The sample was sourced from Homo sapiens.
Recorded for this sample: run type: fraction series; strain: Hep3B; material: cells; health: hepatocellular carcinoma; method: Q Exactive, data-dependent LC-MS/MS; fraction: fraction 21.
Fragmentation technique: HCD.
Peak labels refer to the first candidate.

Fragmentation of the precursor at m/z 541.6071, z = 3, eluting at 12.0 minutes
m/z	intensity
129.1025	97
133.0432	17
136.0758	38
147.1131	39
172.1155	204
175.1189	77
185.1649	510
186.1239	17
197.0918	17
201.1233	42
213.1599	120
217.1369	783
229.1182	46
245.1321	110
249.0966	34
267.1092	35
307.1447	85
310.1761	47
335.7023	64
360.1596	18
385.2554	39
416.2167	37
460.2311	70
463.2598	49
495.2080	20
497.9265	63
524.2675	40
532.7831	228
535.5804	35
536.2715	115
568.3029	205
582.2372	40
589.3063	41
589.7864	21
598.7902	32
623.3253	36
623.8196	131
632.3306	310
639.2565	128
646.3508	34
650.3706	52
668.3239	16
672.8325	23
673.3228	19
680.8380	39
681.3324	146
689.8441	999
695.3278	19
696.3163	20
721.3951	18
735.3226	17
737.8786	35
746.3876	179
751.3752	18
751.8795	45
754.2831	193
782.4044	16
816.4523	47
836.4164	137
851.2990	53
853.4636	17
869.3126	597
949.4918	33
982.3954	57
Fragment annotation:
175.12 → y1+
385.26 → y3+
335.70 → y5++
532.78 → y8++
568.30 → y9++
632.33 → y10++
689.84 → y11++
460.23 → y11+++
746.39 → y12++
497.93 → y12+++
245.13 → b2+
360.16 → b3+
696.32 → b6+
524.27 → y8-NH3++
623.33 → y10-H2O++
623.82 → y10-NH3++
680.84 → y11-H2O++
681.33 → y11-NH3++
737.88 → y12-NH3++
217.14 → a2+
201.12 → internal ID-CO
229.12 → internal ID
Plausible peptides:
- MIDQAHQEERPIR (0.99)
Modifications: none | Chemical formula: C67H111N23O22S | Protein: Eukaryotic translation initiation factor 3 subunit K (EIF3K, Q9UBQ5) | Protein positions: 88-100 | Precursor neutral mass: 1621.799 Da